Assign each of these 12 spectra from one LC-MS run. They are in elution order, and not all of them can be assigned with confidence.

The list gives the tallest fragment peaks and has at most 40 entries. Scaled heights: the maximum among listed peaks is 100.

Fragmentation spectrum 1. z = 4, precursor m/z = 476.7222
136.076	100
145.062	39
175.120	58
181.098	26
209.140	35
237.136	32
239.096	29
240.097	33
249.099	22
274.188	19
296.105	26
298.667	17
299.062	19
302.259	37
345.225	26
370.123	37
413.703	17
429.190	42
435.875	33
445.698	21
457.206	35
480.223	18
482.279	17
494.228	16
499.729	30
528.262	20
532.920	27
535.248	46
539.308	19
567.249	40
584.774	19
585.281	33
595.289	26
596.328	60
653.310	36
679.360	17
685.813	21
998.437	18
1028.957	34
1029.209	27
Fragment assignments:
175.120: y1 +R
274.188: y2 +V
345.225: y3 +A
482.279: y4 +H
539.308: y5 +G
596.328: y6 +G
298.667: y6^2+
445.698: y8^2+ +M(+15.99)M(+15.99)
567.249: y11^2+ +AGD
457.206: y13^3+ +HV
145.062: b2 +SG
535.248: b5 +VYQ
679.360: y7-CH4SO
413.703: y8-CH4SO^2+
209.140: int(HV-CO)
237.136: int(HV)
429.190: int(YQH)
136.076: immonium Y
Best match: SGVYQHVAGDM(+15.99)M(+15.99)GGHAVR - very high
Backbone bonds with an ion: 10 of 17

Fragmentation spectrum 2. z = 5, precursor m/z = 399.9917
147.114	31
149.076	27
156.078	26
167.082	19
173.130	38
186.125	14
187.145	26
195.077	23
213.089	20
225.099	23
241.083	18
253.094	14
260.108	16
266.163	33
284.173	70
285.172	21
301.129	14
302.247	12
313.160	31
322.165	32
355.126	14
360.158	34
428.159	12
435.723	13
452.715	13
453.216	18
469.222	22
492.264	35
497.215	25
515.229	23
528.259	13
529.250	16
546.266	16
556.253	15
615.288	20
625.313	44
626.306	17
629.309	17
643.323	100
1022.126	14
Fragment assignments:
147.114: y1 +K
284.173: y2 +H
546.266: y4 +FD
643.323: y5 +P
322.165: y5^2+
529.250: y8^2+ +NYH
629.309: y10^2+ +SI
260.108: b2 +MQ
266.163: y2-H2O
528.259: y4-H2O
625.313: y5-H2O
313.160: y5-H2O^2+
225.099: int(HS)
253.094: int(DH)
301.129: int(YH)
360.158: int(PFD)
497.215: int(HPFD)
Best match: MQENVHSINYHPFDHK - high
Backbone bonds with an ion: 7 of 15
Species: Equus caballus

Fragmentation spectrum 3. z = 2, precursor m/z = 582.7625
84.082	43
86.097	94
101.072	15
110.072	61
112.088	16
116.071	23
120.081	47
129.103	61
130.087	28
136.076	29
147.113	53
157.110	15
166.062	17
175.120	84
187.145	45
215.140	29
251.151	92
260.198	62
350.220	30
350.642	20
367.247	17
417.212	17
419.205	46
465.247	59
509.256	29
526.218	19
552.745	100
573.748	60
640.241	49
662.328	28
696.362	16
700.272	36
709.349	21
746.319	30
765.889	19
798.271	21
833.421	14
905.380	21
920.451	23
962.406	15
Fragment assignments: none made
Best match: unidentified

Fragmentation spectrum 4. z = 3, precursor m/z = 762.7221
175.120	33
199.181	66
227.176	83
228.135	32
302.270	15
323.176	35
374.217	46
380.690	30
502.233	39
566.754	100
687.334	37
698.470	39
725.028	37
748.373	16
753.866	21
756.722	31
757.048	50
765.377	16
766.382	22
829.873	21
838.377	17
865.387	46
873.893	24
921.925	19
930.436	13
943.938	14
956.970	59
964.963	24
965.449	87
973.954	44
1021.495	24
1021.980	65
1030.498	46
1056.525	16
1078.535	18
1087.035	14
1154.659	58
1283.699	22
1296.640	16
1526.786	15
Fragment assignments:
175.120: y1 +R
374.217: y3 +QA
323.176: y5^2+ +RD
380.690: y6^2+ +D
502.233: y9^2+ +GGE
566.754: y10^2+ +E
838.377: y15^2+
873.893: y16^2+ +A
930.436: y17^2+ +L
973.954: y18^2+ +S
1030.498: y19^2+ +I
687.334: y19^3+
1087.035: y20^2+ +L
725.028: y20^3+
227.176: b2 +IL
1154.659: b11
1283.699: b12 +E
1526.786: b15 +GGE
956.970: b18^2+ +DRD
1056.525: b20^2+ +QA
865.387: y16-NH3^2+
921.925: y17-NH3^2+
1021.495: y19-H2O^2+
1021.980: y19-NH3^2+
199.181: a2
756.722: precursor-H2O^3+
757.048: precursor-NH3^3+
Best match: ILISLATGNRDEGGEDRDQAR - very high
Backbone bonds with an ion: 12 of 20
Species: Equus caballus

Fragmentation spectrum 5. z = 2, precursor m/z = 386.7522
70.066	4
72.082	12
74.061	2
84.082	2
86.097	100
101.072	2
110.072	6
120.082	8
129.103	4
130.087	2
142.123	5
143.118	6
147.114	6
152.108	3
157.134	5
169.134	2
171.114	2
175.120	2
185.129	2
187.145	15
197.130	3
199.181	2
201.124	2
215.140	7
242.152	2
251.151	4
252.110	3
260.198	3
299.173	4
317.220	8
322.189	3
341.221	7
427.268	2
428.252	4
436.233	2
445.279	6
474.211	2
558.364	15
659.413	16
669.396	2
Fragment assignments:
147.114: y1 +K
260.198: y2 +L
317.220: y3 +G
445.279: y4 +Q
558.364: y5 +I
659.413: y6 +T
215.140: b2 +LT
129.103: y1-H2O
130.087: y1-NH3
427.268: y4-H2O
428.252: y4-NH3
197.130: b2-H2O
187.145: a2
143.118: int(GL-CO)
171.114: int(GL)
242.152: int(IQ)
299.173: int(IQG)
74.061: immonium T
84.082: immonium K-NH3
86.097: immonium L/I
101.072: immonium Q
Best match: LTIQGLK - high
Backbone bonds with an ion: 6 of 6

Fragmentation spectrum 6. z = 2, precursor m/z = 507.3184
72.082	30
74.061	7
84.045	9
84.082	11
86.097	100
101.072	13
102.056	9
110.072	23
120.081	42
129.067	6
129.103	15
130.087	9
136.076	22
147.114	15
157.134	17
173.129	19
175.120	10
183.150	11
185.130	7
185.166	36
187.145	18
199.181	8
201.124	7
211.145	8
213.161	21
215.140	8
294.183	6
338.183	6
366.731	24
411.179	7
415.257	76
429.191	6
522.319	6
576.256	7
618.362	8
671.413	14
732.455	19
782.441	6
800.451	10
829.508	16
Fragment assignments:
175.120: y1 +R
522.319: y4 +HLP
732.455: y6 +PL
366.731: y6^2+
829.508: y7 +P
415.257: y7^2+
185.130: b2 +AL
157.134: a2
183.150: int(LP-CO)
211.145: int(LP)
86.097: immonium L/I
110.072: immonium H
Best match: ALPPLHLPR - high
Backbone bonds with an ion: 4 of 8
Species: Equus caballus

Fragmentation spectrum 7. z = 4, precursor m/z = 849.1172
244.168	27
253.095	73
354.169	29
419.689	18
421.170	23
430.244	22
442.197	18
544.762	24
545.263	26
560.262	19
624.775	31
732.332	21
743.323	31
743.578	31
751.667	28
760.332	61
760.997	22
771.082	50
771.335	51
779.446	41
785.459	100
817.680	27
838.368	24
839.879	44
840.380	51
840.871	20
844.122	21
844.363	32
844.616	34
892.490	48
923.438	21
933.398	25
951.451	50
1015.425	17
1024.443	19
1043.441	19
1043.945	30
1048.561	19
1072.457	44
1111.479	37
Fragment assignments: none made
Best match: unidentified

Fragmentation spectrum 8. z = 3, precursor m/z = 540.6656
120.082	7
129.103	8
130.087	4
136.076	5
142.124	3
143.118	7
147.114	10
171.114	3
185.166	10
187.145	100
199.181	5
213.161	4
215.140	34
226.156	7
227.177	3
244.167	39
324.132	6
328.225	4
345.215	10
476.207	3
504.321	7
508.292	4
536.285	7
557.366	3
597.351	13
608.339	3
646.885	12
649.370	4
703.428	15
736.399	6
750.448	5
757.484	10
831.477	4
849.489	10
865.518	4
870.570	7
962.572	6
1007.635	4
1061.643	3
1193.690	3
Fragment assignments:
147.114: y1 +K
244.167: y2 +P
345.215: y3 +T
557.366: y5 +IV
757.484: y7 +SI
870.570: y8 +L
1007.635: y9 +H
504.321: y9^2+
1193.690: y11 +GE
597.351: y11^2+
646.885: y12^2+ +V
703.428: y13^2+ +L
215.140: b2 +TL
328.225: b3 +L
129.103: y1-H2O
130.087: y1-NH3
226.156: y2-H2O
187.145: a2
185.166: int(LV-CO)
199.181: int(LL-CO)
213.161: int(LV)
227.177: int(LL)
324.132: int(GEH)
Best match: TLLVGEHLSIIVTPK - very high
Backbone bonds with an ion: 10 of 14
Species: Equus caballus

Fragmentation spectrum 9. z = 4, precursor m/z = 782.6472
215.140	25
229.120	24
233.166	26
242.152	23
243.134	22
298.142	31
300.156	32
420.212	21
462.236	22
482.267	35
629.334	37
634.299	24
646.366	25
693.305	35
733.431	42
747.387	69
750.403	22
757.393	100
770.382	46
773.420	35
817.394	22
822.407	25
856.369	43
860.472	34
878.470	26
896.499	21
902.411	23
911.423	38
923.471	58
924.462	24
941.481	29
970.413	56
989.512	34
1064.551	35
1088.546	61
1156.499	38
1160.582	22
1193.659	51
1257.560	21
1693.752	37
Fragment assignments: none made
Best match: none found

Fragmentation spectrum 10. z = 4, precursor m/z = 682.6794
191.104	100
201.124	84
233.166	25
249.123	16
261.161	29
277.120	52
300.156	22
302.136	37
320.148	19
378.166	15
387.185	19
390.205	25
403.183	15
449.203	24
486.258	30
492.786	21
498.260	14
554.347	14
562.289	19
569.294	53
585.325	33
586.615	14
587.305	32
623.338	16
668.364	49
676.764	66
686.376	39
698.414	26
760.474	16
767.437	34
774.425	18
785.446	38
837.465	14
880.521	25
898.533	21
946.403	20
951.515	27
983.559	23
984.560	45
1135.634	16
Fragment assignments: none made
Best match: unidentified

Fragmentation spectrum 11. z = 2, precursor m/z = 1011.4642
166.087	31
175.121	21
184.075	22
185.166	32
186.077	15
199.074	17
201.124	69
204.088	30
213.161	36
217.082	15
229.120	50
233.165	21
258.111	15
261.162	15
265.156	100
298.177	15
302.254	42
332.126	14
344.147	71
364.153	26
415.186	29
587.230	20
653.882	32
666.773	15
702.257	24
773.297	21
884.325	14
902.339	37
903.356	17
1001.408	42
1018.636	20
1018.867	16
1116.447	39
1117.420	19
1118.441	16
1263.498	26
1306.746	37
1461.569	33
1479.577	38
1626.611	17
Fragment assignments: none made
Best match: not identified

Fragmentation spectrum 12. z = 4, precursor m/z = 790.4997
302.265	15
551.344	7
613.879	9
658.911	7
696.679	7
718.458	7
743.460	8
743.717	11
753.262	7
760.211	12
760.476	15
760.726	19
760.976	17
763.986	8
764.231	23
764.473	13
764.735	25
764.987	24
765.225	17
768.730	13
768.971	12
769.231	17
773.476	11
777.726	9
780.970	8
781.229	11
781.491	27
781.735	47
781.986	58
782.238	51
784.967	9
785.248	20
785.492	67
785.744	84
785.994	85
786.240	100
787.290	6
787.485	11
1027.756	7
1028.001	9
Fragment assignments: none made
Best match: no confident match

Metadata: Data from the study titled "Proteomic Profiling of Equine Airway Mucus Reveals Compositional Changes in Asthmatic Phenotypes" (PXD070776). Sample source (organism): Equus caballus. Sample details: material: airway mucus from bronchoalveolar lavage fluid; extract: Alcian Blue precipitated mucus pellet, FASP tryptic digest. Protease used: trypsin. Acquired on Q Exactive HF with HCD.